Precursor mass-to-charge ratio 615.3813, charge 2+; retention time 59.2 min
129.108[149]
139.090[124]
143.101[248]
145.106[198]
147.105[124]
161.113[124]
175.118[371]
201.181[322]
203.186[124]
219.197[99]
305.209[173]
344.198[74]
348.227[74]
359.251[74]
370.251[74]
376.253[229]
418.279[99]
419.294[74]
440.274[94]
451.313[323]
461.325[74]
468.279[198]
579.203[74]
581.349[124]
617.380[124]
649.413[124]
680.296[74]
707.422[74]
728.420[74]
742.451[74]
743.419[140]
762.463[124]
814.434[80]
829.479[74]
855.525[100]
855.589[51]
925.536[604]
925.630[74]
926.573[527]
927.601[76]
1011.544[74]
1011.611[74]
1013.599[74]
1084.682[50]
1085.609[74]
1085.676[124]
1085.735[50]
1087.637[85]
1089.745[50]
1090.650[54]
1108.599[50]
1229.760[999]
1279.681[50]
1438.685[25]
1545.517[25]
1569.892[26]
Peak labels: 175.118 = y1 | 649.413 = y5 | 468.279 = b1 | 581.349 = b2 | 728.420 = b3 | 829.479 = b4 | 440.274 = a1 | 1229.760 = precursor
Best candidate: [iTRAQ8plex]-YLFTLIR, high, 90%
Modified residues: an iTRAQ 8-plex tag on the N-terminus; Molecular formula: C53[13C]7H96N13[15N]O13; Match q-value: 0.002; From protein: Nuclear pore complex protein Nup107 (NUP107, P57740); Position in protein: 349-355; Taxon: Homo sapiens; Precursor neutral mass: 1228.748 Da

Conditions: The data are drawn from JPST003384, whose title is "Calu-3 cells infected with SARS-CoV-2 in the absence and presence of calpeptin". The biological material was derived from Homo sapiens. The protease used was trypsin. For these measurements the instrument was TripleTOF 5600.